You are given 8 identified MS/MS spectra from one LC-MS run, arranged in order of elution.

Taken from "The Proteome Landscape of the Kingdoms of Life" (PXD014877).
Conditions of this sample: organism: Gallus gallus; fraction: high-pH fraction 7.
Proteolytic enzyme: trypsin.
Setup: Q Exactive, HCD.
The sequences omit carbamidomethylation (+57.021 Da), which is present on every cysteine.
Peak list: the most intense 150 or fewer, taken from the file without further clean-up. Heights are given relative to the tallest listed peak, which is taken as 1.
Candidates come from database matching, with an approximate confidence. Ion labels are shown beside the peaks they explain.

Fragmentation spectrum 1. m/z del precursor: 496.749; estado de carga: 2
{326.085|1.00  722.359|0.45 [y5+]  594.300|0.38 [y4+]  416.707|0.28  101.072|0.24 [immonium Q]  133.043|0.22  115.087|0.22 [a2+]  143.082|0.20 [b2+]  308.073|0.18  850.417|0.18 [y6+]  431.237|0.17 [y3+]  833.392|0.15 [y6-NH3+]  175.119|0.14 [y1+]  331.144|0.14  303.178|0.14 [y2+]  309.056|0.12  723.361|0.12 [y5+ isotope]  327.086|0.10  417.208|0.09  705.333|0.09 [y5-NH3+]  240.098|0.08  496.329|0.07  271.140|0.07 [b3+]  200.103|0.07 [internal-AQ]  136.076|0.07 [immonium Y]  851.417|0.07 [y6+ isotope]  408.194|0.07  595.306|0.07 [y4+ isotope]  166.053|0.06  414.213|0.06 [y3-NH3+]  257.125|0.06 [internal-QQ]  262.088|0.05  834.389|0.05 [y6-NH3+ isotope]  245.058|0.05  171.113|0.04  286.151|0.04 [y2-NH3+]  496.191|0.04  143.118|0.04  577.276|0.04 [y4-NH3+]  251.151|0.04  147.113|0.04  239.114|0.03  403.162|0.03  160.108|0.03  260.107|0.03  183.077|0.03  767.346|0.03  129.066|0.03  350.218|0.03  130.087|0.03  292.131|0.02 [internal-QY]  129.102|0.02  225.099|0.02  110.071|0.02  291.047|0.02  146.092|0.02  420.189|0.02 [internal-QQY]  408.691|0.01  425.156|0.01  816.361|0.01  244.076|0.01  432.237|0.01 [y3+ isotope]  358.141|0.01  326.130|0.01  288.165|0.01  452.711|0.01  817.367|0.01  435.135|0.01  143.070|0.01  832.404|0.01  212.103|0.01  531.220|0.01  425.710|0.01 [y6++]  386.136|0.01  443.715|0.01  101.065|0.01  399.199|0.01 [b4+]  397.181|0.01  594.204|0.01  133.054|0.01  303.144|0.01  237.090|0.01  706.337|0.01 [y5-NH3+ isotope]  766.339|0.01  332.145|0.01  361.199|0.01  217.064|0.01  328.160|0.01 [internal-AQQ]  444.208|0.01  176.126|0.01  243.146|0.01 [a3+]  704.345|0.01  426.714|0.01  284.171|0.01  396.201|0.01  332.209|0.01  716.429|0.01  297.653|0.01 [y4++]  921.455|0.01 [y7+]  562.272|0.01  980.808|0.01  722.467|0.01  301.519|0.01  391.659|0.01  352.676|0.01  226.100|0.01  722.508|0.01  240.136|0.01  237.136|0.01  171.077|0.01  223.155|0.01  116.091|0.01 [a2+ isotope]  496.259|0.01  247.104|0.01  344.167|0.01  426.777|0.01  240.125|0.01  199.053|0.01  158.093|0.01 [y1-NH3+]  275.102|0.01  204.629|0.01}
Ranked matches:
* AAQQYQQR (confidence 0.99)
Chemical formula: C41H65N15O14
Monoisotopic mass: 991.4835 Da
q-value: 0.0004
Protein's organism: Gallus gallus

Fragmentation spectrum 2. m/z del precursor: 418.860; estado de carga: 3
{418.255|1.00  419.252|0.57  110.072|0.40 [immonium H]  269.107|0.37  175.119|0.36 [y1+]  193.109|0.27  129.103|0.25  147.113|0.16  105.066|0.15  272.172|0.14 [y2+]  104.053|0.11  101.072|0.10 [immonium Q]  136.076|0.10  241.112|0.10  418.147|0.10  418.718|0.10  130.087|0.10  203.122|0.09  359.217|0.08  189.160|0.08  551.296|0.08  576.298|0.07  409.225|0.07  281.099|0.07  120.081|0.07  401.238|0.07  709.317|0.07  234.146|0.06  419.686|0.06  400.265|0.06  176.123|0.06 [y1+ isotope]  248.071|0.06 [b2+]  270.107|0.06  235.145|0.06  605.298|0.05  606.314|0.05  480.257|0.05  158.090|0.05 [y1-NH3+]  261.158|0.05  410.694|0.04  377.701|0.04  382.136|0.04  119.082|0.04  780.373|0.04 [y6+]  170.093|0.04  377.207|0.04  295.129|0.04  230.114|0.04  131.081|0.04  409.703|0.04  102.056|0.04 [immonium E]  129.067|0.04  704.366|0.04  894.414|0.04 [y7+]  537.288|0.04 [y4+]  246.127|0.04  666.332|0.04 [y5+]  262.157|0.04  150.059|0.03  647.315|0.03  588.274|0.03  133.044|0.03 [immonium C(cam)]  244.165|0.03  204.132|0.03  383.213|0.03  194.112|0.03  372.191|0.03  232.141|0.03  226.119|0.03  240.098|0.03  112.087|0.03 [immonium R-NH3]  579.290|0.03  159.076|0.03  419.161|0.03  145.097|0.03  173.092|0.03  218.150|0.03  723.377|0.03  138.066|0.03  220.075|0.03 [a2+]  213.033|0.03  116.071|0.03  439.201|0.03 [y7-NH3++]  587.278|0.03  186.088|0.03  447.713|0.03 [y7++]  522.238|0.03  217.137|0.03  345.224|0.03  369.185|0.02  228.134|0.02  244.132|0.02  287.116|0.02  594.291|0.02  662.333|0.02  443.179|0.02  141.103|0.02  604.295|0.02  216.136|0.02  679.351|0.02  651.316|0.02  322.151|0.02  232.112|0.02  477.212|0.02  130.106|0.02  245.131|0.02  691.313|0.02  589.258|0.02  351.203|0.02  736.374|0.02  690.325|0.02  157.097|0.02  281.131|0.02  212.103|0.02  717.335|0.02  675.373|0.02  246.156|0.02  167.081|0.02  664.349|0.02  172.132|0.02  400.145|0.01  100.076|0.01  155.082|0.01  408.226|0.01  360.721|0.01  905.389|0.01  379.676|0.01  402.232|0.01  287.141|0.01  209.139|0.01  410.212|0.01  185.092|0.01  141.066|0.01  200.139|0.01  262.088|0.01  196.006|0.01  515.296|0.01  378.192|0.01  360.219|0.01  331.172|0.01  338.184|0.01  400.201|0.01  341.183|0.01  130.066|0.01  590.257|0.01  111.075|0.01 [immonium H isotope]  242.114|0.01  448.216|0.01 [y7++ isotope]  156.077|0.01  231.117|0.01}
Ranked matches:
* SCLNNEQHPR (confidence 0.99)
Chemical formula: C49H79N19O18S
Monoisotopic mass: 1253.5571 Da
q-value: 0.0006

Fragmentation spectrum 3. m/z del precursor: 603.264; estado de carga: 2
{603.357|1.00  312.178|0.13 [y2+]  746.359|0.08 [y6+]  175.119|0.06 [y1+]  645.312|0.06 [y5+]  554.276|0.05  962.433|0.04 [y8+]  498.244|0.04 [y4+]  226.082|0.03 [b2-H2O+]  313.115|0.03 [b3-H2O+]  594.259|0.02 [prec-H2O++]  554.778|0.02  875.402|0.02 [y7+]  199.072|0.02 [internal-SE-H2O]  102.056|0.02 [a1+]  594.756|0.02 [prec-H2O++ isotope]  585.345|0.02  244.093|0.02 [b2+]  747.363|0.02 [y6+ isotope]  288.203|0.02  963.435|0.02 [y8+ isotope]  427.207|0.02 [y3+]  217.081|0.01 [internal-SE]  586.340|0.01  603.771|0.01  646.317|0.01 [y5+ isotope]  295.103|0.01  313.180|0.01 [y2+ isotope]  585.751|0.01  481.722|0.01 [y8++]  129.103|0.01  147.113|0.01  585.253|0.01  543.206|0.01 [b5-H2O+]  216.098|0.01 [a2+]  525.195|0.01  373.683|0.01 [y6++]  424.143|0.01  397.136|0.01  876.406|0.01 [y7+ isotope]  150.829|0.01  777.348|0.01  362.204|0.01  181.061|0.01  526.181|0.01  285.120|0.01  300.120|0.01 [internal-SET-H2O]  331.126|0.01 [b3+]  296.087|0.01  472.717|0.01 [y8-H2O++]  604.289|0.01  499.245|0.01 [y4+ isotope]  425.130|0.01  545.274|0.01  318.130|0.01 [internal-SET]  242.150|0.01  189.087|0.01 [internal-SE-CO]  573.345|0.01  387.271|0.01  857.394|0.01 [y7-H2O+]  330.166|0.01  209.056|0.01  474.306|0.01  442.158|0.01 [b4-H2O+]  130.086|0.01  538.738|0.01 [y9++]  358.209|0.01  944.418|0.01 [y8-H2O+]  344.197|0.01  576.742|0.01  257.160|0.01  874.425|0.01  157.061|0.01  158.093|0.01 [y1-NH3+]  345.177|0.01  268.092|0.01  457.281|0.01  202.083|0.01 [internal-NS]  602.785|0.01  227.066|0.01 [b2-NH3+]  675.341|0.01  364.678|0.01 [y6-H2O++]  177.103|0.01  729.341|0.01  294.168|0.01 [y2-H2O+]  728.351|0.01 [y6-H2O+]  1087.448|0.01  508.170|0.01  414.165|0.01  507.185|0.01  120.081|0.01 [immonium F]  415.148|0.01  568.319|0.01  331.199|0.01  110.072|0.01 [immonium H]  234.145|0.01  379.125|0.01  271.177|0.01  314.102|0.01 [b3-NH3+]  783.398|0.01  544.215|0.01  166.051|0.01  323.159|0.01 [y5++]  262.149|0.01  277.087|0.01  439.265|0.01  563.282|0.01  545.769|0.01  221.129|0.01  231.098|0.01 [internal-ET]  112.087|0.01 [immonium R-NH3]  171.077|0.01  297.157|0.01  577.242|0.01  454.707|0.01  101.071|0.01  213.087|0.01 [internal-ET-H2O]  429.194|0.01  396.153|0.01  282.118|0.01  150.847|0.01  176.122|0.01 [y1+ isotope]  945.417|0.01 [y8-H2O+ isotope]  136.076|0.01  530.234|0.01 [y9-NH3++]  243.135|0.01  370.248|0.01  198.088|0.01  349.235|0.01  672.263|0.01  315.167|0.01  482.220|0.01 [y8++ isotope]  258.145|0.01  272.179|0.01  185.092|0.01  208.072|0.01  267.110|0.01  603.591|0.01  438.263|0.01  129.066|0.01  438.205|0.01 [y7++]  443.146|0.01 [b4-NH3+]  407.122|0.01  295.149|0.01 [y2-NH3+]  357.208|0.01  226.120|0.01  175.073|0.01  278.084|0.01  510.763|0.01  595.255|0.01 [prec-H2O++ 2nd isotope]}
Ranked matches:
* ENSETFADHR (confidence 0.99)
Chemical formula: C49H72N16O20
Monoisotopic mass: 1204.5109 Da
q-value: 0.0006

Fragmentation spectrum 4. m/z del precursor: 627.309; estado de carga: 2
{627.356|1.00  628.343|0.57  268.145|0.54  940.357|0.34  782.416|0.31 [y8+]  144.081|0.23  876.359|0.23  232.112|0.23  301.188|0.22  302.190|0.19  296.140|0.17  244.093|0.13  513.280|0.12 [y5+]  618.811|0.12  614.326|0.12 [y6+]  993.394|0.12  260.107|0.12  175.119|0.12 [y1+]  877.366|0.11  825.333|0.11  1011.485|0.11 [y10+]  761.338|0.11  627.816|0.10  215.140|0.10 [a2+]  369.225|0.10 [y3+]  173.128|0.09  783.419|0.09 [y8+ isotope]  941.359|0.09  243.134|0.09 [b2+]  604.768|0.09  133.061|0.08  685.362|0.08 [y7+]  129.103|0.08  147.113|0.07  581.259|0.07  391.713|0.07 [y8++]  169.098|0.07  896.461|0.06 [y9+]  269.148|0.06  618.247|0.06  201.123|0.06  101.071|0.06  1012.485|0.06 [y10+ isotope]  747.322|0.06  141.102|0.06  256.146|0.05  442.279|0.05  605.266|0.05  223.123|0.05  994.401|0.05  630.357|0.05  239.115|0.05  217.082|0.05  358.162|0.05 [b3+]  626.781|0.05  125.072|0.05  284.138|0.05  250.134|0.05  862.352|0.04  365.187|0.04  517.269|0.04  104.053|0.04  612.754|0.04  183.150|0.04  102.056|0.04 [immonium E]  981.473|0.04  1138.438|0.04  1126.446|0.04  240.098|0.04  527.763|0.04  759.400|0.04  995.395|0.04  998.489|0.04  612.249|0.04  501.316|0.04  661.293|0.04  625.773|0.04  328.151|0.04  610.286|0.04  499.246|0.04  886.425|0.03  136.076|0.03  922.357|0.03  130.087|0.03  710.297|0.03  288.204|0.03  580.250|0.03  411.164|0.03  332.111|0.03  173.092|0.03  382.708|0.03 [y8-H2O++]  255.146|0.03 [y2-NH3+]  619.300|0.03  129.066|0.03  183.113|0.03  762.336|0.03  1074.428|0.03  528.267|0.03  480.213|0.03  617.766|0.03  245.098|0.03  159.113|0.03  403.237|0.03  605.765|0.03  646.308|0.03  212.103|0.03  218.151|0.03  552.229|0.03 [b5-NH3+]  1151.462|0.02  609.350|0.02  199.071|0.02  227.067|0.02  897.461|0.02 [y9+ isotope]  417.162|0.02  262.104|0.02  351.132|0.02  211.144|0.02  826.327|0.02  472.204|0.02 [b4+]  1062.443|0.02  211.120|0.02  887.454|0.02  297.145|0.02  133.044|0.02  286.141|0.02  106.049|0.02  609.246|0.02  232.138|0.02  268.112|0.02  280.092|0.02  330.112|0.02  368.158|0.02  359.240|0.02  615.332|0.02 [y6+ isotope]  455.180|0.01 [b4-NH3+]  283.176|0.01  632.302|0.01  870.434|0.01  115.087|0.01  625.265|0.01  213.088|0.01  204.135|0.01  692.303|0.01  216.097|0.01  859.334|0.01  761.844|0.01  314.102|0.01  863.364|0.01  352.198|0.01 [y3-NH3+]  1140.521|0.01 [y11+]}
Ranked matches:
* LEDNPATGSPPR (confidence 0.99)
Chemical formula: C52H84N16O20
Monoisotopic mass: 1252.6048 Da
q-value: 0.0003
Protein's organism: Gallus gallus

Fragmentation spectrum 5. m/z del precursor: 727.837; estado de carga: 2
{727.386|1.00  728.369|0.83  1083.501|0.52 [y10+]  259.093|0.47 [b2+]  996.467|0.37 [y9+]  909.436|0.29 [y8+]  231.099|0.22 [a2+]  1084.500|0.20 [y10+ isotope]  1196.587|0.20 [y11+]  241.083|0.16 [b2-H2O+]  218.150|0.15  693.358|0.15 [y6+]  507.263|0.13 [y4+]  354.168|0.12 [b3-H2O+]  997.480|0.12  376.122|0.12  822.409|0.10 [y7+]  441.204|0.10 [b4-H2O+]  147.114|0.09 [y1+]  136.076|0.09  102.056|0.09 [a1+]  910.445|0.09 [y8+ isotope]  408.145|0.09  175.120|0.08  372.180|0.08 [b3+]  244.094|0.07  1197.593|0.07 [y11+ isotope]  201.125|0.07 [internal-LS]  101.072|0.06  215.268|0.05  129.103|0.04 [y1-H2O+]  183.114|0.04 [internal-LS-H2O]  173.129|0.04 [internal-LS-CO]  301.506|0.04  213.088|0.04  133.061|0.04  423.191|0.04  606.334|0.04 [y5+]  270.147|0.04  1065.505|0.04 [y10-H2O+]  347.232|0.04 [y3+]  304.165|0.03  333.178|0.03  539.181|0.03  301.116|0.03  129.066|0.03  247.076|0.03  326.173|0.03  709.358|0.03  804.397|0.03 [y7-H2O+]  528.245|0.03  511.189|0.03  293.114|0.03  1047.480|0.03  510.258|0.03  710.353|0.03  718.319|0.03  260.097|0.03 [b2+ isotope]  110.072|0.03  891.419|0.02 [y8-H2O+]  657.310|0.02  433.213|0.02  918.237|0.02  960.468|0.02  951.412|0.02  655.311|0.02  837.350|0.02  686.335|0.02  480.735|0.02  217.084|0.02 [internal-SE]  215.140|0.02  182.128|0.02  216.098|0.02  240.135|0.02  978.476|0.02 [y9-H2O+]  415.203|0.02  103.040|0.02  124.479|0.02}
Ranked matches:
* EELSSSESVCTVK (confidence 0.99)
Chemical formula: C58H99N15O26S
Monoisotopic mass: 1453.6606 Da
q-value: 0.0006
Protein's organism: Gallus gallus

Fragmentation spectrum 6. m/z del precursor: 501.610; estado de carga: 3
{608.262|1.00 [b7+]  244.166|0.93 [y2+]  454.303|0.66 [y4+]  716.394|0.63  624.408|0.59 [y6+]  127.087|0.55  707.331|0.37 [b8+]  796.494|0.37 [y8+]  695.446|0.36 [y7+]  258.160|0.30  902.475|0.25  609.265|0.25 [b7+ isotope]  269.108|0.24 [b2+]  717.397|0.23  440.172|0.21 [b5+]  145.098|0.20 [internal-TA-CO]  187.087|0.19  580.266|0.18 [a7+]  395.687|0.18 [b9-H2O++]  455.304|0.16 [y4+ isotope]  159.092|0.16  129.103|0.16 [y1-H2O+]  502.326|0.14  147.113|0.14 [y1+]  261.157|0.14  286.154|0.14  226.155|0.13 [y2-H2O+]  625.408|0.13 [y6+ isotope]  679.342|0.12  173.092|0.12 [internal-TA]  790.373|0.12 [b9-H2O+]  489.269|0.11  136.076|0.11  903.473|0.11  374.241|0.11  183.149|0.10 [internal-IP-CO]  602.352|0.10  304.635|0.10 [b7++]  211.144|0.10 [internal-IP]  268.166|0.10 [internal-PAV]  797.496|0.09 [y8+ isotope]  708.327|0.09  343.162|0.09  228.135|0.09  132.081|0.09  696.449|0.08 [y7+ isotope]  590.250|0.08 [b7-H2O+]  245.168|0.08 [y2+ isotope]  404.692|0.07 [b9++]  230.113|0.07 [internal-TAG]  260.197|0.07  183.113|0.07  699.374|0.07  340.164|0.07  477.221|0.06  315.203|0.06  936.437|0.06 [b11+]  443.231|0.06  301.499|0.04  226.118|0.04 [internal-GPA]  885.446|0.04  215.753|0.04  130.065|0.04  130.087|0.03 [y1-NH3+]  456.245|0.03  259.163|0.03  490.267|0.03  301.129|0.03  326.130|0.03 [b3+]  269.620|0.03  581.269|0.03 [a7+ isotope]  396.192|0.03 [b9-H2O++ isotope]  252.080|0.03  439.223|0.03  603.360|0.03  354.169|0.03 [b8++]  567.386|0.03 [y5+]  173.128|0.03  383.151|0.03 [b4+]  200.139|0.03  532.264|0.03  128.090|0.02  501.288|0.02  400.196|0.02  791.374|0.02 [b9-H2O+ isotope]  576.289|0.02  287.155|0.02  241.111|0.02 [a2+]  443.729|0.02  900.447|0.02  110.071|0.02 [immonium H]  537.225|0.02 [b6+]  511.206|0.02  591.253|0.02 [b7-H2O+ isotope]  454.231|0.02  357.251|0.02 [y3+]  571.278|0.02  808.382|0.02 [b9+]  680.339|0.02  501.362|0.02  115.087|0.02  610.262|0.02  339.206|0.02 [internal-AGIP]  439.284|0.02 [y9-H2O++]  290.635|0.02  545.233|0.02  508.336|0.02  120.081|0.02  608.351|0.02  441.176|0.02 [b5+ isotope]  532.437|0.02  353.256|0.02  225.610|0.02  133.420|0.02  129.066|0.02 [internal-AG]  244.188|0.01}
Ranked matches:
* MHGGGPAVTAGIPLPK (confidence 0.99)
Chemical formula: C67H111N19O18S
Monoisotopic mass: 1501.8075 Da
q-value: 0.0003

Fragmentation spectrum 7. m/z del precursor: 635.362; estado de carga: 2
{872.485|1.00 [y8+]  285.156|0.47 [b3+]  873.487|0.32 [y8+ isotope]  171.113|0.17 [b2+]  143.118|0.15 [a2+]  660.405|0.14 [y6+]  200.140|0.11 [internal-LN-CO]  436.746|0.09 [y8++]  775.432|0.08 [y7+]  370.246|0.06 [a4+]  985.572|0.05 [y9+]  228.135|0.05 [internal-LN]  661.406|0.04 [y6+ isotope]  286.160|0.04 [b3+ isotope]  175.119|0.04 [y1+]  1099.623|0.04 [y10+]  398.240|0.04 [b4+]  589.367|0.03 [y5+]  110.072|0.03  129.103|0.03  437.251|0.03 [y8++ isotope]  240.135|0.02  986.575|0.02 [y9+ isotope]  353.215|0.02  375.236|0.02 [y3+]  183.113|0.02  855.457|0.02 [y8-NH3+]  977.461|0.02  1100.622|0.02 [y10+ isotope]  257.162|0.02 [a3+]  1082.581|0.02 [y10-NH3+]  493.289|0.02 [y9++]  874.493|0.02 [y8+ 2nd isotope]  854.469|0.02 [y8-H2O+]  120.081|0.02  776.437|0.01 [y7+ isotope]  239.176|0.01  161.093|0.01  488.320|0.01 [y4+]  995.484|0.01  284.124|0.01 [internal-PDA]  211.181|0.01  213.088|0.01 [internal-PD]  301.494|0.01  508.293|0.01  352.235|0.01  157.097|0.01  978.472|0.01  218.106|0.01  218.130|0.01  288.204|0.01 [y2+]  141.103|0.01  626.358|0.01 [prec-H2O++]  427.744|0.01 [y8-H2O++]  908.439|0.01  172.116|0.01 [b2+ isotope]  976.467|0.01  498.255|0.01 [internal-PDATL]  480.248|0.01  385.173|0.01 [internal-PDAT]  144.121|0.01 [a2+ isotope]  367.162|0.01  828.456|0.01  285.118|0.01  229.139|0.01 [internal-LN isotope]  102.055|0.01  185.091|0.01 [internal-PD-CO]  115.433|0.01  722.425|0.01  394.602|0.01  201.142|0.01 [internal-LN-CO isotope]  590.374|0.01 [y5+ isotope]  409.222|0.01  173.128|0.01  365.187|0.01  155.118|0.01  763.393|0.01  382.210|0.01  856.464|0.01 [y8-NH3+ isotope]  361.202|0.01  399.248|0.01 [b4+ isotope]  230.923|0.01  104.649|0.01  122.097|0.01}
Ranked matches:
* GLNLPDATLSIR (confidence 0.99)
Chemical formula: C55H96N16O18
Monoisotopic mass: 1268.7089 Da
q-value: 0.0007
Protein's organism: Gallus gallus

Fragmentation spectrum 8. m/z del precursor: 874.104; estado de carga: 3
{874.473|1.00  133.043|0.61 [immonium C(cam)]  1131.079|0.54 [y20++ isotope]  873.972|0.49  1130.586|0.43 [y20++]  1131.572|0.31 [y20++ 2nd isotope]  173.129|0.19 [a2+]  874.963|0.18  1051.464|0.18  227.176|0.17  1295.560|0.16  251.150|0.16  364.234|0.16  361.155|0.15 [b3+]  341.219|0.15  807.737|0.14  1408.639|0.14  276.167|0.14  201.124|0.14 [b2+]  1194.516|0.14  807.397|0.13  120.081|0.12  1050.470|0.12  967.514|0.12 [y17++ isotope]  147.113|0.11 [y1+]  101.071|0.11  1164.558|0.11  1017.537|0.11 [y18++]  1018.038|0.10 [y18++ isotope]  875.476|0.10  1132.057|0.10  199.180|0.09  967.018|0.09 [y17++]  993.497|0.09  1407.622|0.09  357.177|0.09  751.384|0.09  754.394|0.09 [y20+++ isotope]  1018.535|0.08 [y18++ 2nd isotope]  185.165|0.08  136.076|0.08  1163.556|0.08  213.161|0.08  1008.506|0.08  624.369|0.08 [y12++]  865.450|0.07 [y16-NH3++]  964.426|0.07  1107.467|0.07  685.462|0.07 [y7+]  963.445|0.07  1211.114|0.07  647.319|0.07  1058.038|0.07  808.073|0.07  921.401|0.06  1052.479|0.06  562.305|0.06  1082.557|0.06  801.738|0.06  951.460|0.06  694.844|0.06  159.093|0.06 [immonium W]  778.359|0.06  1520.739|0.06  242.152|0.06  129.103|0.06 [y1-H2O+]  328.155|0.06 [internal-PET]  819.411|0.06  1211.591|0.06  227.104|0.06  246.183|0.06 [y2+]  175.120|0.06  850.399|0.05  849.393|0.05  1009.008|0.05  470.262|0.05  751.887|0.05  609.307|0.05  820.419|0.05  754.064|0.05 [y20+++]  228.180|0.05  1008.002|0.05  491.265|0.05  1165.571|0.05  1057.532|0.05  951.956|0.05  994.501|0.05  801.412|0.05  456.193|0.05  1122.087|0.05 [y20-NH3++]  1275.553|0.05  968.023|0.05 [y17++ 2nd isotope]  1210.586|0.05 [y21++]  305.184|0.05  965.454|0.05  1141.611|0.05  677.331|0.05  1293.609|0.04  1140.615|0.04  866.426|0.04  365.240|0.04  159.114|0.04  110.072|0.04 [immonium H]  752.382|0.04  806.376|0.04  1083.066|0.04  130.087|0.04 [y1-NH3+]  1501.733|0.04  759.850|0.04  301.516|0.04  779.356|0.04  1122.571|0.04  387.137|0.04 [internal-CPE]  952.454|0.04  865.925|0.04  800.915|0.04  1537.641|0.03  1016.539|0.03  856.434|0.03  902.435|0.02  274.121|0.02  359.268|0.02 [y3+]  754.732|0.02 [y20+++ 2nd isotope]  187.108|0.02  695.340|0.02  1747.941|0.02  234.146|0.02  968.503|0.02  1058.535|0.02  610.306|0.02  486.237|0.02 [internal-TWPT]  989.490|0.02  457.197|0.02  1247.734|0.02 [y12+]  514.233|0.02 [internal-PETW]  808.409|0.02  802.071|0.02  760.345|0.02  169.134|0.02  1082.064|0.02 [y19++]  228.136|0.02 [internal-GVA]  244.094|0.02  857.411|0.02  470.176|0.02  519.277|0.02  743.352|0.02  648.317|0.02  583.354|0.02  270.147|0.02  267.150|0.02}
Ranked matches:
* SLCPETWPTWDGRPHDGVAVLVK (confidence 0.90)
Chemical formula: C118H178N32O34S
Monoisotopic mass: 2619.2904 Da
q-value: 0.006
Protein's organism: Gallus gallus
Probably mixed in: LIINELSNAMEANASR, charge 2, m/z 873.45; its peaks: 175.120 = y1+, 227.176 = b2+, 647.319 = y6+, 778.359 = y7+, 849.393 = y8+, 1050.470 = y10+, 1163.556 = y11+